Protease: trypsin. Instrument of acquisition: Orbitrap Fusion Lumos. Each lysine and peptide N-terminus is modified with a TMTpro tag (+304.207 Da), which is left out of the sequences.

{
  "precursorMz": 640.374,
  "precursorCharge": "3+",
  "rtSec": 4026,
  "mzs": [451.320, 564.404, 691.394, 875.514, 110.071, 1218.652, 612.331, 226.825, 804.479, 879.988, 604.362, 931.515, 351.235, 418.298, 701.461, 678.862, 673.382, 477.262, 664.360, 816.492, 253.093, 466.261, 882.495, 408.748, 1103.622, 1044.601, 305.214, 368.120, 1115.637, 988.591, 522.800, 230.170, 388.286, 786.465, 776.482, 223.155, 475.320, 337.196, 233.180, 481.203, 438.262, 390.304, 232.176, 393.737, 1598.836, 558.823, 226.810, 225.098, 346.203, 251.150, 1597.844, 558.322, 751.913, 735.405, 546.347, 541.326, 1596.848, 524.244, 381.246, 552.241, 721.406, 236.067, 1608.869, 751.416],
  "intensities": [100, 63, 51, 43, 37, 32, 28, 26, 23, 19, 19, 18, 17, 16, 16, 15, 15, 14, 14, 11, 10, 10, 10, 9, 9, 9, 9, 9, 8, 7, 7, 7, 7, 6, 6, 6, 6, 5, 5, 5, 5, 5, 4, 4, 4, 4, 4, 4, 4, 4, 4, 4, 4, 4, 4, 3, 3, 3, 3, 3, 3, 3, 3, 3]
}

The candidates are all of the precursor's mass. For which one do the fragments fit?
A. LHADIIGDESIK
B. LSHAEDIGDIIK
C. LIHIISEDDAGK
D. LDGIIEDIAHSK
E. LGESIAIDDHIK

Chosen: E (LGESIAIDDHIK). The number of matched b and y ions is 4 for A, 4 for B, 3 for C, 5 for D and 22 for E.

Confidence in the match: 0.99
Peaks accounted for: 451.320 is y1+, 564.404 is y2+, 701.461 is y3+, 351.235 is y3++, 816.492 is y4+, 408.748 is y4++, 931.515 is y5+, 466.261 is y5++, 1044.601 is y6+, 522.800 is y6++, 1115.637 is y7+, 558.322 is y7++, 751.416 is y11++, 418.298 is b1+, 475.320 is b2+, 604.362 is b3+, 691.394 is b4+, 804.479 is b5+, 875.514 is b6+, 988.591 is b7+, 1103.622 is b8+, 1218.652 is b9+, 673.382 is b4-H2O+, 786.465 is b5-H2O+, 390.304 is a1+, 776.482 is a5+, 223.155 is HI-CO internal, 225.098 is DH-CO internal, 251.150 is HI internal, 253.093 is DH internal, 368.120 is DDH internal, 481.203 is IDDH internal, 110.071 is imm. H, 305.214 is cleaved tag, 558.823 is y7++ 13C, 751.913 is y11++ 13C